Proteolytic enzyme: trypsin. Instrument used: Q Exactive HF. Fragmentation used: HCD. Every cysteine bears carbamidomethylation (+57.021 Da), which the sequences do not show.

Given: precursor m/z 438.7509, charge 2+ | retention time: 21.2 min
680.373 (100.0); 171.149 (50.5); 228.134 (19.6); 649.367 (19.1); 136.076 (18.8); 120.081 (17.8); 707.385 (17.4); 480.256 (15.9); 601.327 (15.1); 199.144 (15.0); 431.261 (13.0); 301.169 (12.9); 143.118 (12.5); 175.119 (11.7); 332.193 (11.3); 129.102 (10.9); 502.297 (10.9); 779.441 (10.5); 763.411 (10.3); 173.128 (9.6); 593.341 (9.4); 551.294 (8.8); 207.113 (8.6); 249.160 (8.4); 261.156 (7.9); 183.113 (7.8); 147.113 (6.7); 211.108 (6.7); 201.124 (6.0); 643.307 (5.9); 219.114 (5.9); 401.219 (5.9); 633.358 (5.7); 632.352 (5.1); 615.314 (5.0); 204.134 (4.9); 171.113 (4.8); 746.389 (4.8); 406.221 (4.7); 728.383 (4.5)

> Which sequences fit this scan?
LNFAVANK
Estimated confidence: confident, 99%

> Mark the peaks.
147.11 y1
261.16 y2
332.19 y3
431.26 y4
502.30 y5
649.37 y6
763.41 y7
228.13 b2
129.10 y1-H2O
746.39 y7-NH3
211.11 b2-NH3
120.08 Imm-F

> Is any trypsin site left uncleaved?
The peptide contains none.

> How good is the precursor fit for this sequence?
Compared with the calculated m/z (438.7505), the error amounts to +0.8 ppm.

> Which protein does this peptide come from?
Protein disulfide-isomerase (SMAX5B_005084, A0A2U9BVT4), residues 286 to 293; number of other genes with the same peptide: 1.